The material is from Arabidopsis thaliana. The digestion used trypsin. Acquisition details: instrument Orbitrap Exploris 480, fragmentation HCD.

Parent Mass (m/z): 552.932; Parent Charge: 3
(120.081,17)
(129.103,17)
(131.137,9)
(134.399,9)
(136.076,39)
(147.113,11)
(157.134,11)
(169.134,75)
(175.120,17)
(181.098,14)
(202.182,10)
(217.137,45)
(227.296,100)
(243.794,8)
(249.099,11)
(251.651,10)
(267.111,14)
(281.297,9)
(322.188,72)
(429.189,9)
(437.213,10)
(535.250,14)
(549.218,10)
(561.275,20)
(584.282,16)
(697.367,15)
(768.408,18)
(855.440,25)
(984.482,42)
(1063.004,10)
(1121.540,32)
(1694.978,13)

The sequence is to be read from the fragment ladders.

At charge 3+, a precursor m/z of 552.932 gives a neutral mass of 1655.774 Da.

y ladder (C-terminus first), start = water + proton (19.018):
y1 175.120: +156.102 = R
y2 322.188: +147.068 = F
y3 437.213: +115.025 = D
y4 584.282: +147.069 = F
y5 697.367: +113.085 = L/I
y6 768.408: +71.041 = A
y7 855.440: +87.032 = S
y8 984.482: +129.042 = E
y9 1121.540: +137.058 = H
Subtracting the last y ion from MH+: 535.24 = a gap, not read here

Result: [gap 535.24]HESALFDFR, incomplete where a mass is shown. Each L may be isoleucine.

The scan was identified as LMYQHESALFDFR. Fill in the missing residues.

LMYQ accounts for the 535.24 gap (calc. 535.246).
Whole peptide: calculated 1655.777 Da, measured 1655.774.

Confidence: 99%
Ion assignments: 175.12: y1, 322.19: y2, 437.21: y3, 584.28: y4, 697.37: y5, 768.41: y6, 855.44: y7, 984.48: y8, 1121.54: y9, 561.28: y9²⁺, 217.14: a2, 249.10: int HE-H2O, 267.11: int HE, 429.19: int YQH, 120.08: immonium F, 136.08: immonium Y